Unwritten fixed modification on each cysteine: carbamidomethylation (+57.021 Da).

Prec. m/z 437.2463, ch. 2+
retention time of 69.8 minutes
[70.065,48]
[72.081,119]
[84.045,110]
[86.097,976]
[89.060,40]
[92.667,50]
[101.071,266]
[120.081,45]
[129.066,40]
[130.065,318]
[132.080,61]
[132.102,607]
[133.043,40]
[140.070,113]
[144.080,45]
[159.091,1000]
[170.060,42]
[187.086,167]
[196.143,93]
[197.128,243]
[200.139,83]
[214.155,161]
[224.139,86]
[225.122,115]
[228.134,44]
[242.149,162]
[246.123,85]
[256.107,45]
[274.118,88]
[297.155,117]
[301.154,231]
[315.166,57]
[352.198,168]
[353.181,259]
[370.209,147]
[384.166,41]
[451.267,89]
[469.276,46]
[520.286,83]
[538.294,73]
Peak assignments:
y1 +L 132.102
b2 +QI 242.149
b3 +Q 370.209
b4 +V 469.276
b2-H2O 224.139
b2-NH3 225.122
b3-H2O 352.198
b3-NH3 353.181
b4-H2O 451.267
b5-H2O 538.294
a1 101.071
a2 214.155
internal-QV-CO 200.139
internal-QV 228.134
internal-SW-CO 246.123
internal-SW-H2O 256.107
internal-SW 274.118
internal-QVS-H2O 297.155
internal-QVS 315.166
Imm-V 72.081
Imm-Q-NH3 84.045
Imm-L/I 86.097
Imm-W 159.091
Peptide matches:
#1 QIQVSWL - high
Theoretical neutral mass: 872.4756 Da | Share of listed intensity explained: 74% | Backbone bonds with an ion: 4 of 6 | Protein: Immunoglobulin heavy constant mu (IGHM, P01871) | Organism: Homo sapiens | Cleavage: one end was not made by the enzyme

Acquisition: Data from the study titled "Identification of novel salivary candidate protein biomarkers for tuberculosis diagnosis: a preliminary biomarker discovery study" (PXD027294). Derived from Homo sapiens. Experimental condition: material: saliva. Proteolysis: trypsin. Measured on Q Exactive (HCD).